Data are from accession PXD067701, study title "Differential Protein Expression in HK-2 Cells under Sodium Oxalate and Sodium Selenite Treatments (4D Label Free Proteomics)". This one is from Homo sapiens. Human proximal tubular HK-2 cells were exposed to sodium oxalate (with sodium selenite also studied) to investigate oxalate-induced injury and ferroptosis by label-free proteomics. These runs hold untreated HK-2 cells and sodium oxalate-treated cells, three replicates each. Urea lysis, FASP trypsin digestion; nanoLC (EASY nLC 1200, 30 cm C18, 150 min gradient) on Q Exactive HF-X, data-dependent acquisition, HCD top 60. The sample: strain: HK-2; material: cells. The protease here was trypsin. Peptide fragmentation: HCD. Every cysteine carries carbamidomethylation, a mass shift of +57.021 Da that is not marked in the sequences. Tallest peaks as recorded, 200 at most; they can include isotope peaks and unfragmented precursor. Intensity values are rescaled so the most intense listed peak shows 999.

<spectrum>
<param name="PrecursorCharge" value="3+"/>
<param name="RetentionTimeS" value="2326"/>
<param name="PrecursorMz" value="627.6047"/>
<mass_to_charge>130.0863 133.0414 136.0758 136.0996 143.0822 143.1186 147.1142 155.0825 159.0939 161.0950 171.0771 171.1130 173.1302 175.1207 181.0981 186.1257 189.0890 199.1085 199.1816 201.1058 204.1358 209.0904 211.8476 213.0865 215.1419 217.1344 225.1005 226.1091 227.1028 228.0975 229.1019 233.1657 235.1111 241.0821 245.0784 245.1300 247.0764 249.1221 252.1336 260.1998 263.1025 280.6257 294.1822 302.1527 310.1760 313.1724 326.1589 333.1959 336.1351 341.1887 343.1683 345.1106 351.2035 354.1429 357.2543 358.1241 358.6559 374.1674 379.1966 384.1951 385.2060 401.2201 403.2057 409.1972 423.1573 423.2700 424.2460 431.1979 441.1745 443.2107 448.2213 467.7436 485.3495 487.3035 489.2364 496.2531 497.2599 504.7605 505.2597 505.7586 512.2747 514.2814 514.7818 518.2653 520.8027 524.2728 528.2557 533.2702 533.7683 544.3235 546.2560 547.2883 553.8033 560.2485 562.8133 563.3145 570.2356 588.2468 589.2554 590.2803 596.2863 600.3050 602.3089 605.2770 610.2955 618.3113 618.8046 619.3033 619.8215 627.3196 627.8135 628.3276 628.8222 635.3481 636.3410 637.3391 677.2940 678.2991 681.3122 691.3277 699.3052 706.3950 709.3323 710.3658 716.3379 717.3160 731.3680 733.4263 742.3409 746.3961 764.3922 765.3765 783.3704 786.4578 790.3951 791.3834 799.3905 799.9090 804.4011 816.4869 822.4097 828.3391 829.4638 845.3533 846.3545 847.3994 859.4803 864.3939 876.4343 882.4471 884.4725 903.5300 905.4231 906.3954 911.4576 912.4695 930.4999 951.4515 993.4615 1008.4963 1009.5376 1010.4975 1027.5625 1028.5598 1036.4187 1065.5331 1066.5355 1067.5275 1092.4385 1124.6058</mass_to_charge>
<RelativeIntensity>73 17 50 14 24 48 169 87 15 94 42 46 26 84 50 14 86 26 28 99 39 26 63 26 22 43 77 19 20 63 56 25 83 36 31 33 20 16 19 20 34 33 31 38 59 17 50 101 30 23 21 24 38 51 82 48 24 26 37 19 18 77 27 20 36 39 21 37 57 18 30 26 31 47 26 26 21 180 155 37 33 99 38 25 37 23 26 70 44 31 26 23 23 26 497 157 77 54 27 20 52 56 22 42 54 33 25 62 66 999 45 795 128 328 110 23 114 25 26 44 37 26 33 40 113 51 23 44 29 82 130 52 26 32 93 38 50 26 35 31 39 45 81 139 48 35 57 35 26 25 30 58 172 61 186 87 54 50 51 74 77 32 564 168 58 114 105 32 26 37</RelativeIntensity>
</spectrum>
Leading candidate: SHESFQEMDLNDDWK - good, 90%
Modified residues: none
Formula: C80H113N21O30S
Intensity explained: 10%
Cleavages seen: 10 of 14
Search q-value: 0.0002
Protein: Peptidyl-prolyl cis-trans isomerase FKBP14 (FKBP14, Q9NWM8)
Organism: Homo sapiens
Precursor neutral mass: 1879.792 Da
What each peak is: 130.0863 -> y1-NH3, 147.1142 -> y1, 159.0939 -> Imm-W, 225.1005 -> b2, 333.1959 -> y2, 336.1351 -> b3-H2O, 354.1429 -> b3, 358.6559 -> b6++, 431.1979 -> y3-NH3, 441.1745 -> b4, 448.2213 -> y3, 560.2485 -> a5, 570.2356 -> b5-H2O, 588.2468 -> b5, 589.2554 -> b5 M+1, 677.2940 -> y5, 678.2991 -> y5 M+1, 845.3533 -> b7, 846.3545 -> b7 M+1